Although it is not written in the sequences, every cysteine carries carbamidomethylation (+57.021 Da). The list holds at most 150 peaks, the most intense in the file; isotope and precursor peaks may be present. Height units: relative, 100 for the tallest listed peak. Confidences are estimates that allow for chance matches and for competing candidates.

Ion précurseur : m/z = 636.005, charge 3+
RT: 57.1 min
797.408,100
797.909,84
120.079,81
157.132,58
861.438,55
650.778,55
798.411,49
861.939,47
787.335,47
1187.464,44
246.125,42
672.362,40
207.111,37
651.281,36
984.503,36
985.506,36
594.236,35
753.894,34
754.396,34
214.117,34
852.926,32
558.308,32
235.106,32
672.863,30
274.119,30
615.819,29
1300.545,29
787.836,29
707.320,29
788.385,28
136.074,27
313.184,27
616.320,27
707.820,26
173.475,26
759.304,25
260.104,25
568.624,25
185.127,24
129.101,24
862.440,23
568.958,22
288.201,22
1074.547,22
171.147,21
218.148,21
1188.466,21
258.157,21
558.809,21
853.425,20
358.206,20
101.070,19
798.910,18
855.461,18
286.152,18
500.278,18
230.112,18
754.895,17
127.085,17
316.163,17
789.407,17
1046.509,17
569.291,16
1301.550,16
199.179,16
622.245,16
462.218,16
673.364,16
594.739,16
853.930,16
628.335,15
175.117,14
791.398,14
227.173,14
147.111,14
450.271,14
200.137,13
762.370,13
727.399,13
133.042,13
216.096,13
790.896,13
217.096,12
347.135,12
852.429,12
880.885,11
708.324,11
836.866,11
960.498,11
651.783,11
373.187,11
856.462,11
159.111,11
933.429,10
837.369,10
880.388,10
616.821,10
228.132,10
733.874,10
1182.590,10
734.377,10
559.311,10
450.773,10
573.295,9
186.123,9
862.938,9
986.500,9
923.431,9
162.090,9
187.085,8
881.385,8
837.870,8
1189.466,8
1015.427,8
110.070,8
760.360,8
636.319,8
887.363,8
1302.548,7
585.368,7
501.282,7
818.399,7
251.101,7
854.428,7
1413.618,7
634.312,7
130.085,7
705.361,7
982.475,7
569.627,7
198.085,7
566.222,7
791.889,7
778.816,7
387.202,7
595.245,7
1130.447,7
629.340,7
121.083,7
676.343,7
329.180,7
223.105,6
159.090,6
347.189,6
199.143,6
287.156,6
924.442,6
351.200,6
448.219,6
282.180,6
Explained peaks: y1 +R = 175.12, y5 = 585.37, y8++ +GTR = 450.27, y10++ +SE = 558.31, y11++ +D = 615.82, y12++ +I = 672.36, y13++ +Y = 753.89, y14++ +S = 797.41, y15++ +Q = 861.44, b2 +AL = 185.13, b3 +Q = 313.18, y2-H2O = 258.16, y3-NH3 = 358.21, y15-H2O++ = 852.43, y15-NH3++ = 852.93, a2 = 157.13, internal-LQS = 329.18, imm. Q = 101.07, imm. Y = 136.07, y8++ M+1 = 450.77, y10++ M+1 = 558.81, y10++ M+2 = 559.31, y11++ M+1 = 616.32, y11++ M+2 = 616.82, y12++ M+1 = 672.86, y12++ M+2 = 673.36, y13++ M+1 = 754.40, y13++ M+2 = 754.90, y14++ M+1 = 797.91, y14++ M+2 = 798.41, y14++ M+3 = 798.91, y15-NH3++ M+1 = 853.43, y15-NH3++ M+2 = 853.93, y15-NH3++ M+3 = 854.43, y15++ M+1 = 861.94, y15++ M+2 = 862.44, y15++ M+3 = 862.94
Ranking:
1) ALQSYIDSEGTRPLVTR | 0.99
PTMs: none
Elemental formula: C82H136N24O28
Theoretical neutral mass: 1904.9956 Da
Bond coverage: 9 of 16
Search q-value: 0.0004
Protein match: PDZ and LIM domain protein 3 (ROHU_021424, A0A498MUC4)
Species: Labeo rohita
Observed mass: 1904.993 Da
Order not shown by the fragments: A1-L2, S8-E9, G10-R12, P13-T16
Likely co-fragmented peptide: FSVCILGDQQHCDEAK, 3+, precursor 636.29. Ions: y1 = 147.11, y2 = 218.15, b2 = 235.11, y3 = 347.19, y4 = 462.22, y5 = 622.25, y6 = 759.30, y7 = 887.36, y9 = 1130.45, y10 = 1187.46, y11 = 1300.55

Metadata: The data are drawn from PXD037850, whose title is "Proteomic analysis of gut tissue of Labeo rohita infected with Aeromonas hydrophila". Biological source: Labeo rohita. Conditions of this sample: material: intestine tissue; treatment: vehicle (PBS injection); time: 48 hours post infection. Proteolytic enzyme: trypsin. Measured on Orbitrap Fusion (HCD).